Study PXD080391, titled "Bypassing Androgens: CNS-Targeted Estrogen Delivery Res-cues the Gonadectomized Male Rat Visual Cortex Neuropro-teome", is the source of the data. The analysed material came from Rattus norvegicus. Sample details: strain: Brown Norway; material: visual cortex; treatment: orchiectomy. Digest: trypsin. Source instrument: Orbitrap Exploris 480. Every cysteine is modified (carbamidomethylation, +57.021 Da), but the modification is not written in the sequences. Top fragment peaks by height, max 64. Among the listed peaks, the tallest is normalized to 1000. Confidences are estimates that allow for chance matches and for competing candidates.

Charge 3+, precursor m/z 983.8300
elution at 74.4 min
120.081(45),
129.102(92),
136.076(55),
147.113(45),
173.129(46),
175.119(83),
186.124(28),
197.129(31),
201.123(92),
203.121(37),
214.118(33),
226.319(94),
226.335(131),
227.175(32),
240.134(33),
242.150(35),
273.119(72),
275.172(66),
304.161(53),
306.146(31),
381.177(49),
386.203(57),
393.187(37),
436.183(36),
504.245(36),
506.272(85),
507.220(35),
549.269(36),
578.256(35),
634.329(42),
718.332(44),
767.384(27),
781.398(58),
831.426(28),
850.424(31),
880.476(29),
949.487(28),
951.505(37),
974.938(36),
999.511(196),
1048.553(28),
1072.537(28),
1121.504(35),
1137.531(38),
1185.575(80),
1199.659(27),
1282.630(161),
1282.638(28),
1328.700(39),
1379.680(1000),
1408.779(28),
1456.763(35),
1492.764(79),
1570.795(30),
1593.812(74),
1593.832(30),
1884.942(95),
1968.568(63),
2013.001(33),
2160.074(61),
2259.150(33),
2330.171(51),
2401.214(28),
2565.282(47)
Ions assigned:
y1 +R 175.119
y2 +E 304.161
y6 718.332
y7 +L 831.426
y9 +PA 999.511
y11 +GE 1185.575
y12 +P 1282.630
y13 +P 1379.680
y14 +L 1492.764
y15 +T 1593.812
y18 +PGH 1884.942
y20 +GA 2013.001
y21 +F 2160.074
y22 +V 2259.150
y23 +A 2330.171
y24 +A 2401.214
y25++ +Y 1282.638
b2 +LS 201.123
b4 +GQ 386.203
b5 +Y 549.269
b16 1570.795
b3-H2O 240.134
a2 173.129
int(AAV) 242.150
int(SGQ) 273.119
int(YAA) 306.146
int(PPGE) 381.177
int(PGHT) 393.187
int(SGQY) 436.183
int(PGHTL) 506.272
immonium F 120.081
immonium Y 136.076
Ranking: {"LSGQYAAVFGAPGHTLPPGEPALGEVEER": "99%"}
Mods: none | Formula: C132H201N35O42 | Monoisotopic mass: 2948.4668 Da | Bond coverage: 18 of 28 | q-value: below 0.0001 | Neutral mass: 2948.468 Da | Order not shown by the fragments: L1-S2, G3-Q4, G10-A11, P12-H14, G19-E20, P21-A22, G24-E27